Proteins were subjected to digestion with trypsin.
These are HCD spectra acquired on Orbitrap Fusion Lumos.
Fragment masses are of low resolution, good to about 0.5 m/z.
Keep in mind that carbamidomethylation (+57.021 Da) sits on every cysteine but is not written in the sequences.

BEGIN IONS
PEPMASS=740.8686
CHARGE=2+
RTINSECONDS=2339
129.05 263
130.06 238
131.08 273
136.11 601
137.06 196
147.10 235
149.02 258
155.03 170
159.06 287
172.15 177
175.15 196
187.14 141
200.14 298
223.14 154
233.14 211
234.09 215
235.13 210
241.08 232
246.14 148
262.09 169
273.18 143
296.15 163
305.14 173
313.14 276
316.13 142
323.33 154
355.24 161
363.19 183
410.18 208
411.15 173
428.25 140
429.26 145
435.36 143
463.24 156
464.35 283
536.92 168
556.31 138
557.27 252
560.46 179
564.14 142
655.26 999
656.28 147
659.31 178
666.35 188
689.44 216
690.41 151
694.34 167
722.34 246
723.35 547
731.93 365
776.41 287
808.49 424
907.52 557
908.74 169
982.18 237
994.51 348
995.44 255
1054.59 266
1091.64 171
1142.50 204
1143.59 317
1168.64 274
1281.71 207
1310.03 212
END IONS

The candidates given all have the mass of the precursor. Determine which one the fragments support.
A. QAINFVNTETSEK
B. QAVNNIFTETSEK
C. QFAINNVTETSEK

A.

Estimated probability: 99%
Ion assignments: 147.10 [y(1)]; 172.15 [a(2)]; 200.14 [b(2)]; 296.15 [b(3)-NH3]; 313.14 [b(3)]; 363.19 [y(3)]; 410.18 [b(4)-NH3]; 464.35 [y(4)]; 556.31 [b(5)-H2O]; 557.27 [b(5)-NH3]; 694.34 [y(6)]; 731.93 [precursor-H2O^2+]; 808.49 [y(7)]; 907.52 [y(8)]; 1054.59 [y(9)]; 1168.64 [y(10)]; 1281.71 [y(11)]